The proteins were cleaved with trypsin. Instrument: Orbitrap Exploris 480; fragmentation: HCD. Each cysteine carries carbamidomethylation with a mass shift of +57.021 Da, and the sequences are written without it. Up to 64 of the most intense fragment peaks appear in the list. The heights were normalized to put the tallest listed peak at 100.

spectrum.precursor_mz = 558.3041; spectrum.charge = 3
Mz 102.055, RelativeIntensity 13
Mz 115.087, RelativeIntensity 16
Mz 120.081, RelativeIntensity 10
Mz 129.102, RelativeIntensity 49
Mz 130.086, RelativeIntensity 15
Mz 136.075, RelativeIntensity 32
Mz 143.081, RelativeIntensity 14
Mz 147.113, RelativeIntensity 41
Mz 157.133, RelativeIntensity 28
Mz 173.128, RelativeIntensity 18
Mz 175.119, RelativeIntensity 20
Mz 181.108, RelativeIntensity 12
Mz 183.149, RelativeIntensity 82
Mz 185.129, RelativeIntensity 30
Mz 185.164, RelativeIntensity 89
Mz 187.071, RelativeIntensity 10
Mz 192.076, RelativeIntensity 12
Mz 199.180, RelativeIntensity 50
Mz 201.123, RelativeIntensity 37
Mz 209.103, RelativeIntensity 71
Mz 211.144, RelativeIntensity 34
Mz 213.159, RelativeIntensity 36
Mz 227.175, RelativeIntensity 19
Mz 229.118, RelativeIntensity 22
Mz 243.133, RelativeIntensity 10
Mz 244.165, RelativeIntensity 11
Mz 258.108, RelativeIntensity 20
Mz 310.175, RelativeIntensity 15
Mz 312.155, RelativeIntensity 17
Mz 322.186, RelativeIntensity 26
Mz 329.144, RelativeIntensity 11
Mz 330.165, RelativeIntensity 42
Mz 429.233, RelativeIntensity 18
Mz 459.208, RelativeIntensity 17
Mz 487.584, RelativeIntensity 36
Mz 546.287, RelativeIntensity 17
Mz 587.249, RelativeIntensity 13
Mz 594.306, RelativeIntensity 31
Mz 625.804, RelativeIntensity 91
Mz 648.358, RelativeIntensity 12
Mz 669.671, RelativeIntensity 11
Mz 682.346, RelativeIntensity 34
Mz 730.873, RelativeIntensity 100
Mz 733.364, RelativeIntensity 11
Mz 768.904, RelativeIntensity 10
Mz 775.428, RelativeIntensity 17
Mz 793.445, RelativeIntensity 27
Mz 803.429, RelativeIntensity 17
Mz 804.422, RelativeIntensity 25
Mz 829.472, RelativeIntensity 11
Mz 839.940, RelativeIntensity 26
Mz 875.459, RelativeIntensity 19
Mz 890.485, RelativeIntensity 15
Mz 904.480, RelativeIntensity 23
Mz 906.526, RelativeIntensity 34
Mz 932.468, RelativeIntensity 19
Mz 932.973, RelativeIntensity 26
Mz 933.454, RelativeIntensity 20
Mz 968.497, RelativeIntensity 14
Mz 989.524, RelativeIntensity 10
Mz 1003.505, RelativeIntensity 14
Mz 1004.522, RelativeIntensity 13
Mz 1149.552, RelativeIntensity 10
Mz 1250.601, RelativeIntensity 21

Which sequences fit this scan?
1. VLPITCDVTKGDQVK (99%)

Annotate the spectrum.
mz,ion
129.10,y(1)-H2O
130.09,y(1)-NH3
147.11,y(1)
185.16,a(2)
213.16,b(2)
487.58,y(13)³⁺
546.29,y(5)
587.25,internal-PITCD
625.80,y(11)²⁺
682.35,y(12)²⁺
730.87,y(13)²⁺
775.43,y(7)
989.52,y(9)
1149.55,y(10)
1250.60,y(11)